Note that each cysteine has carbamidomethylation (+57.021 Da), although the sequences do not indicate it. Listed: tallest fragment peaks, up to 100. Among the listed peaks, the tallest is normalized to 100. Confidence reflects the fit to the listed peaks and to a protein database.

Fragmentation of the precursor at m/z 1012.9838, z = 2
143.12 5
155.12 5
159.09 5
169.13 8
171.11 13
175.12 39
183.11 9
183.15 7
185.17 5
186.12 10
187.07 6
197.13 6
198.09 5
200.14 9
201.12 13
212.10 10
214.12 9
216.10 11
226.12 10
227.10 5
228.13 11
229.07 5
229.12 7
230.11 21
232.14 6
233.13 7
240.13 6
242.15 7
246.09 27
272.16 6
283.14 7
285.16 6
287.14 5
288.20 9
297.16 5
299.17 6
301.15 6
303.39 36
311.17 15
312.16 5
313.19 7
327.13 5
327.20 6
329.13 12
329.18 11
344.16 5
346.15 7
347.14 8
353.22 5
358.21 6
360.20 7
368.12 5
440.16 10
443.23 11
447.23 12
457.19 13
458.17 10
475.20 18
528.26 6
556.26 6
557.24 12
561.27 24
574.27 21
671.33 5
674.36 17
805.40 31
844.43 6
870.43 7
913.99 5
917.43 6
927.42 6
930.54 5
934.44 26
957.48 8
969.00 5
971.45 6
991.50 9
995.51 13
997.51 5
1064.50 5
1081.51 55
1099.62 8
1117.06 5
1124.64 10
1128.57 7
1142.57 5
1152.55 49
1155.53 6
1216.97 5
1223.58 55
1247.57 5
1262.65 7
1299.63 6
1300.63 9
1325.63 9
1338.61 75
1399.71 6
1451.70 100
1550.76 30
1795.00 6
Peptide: MNTQVIDAAFEMINSGQR - 50%; or MNTQVLDAAFEMINSGQR - 50%
Precursor neutral mass: 2023.953 Da
Assignments for the leading candidate: y1 175.12, internal DA 187.07, internal NT-H2O 198.09, internal QV-CO 200.14, internal ID-CO 201.12, internal TQ-H2O 212.10, internal NT 216.10, internal QV 228.13, b2-NH3 229.07, internal ID 229.12, internal TQ 230.11, b2 246.09, internal TQV-H2O 311.17, b3-H2O 329.13, internal TQV 329.18, internal NTQ 344.16, b3 347.14, y3 360.20, internal NTQV 443.23, y4 447.23, b4-H2O 457.19, b4-NH3 458.17, b4 475.20, b5-H2O 556.26, b5-NH3 557.24, y5 561.27, b5 574.27, y6 674.36, y7 805.40, b9-NH3 927.42, y8 934.44, y9 1081.51, y10 1152.55, y11 1223.58, y12 1338.61, y13 1451.70, y14 1550.76

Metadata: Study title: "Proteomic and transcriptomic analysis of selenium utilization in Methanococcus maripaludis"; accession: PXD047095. Sample: Methanococcus maripaludis. Protease for the digest: trypsin. Recorded with HCD fragmentation (instrument: Q Exactive).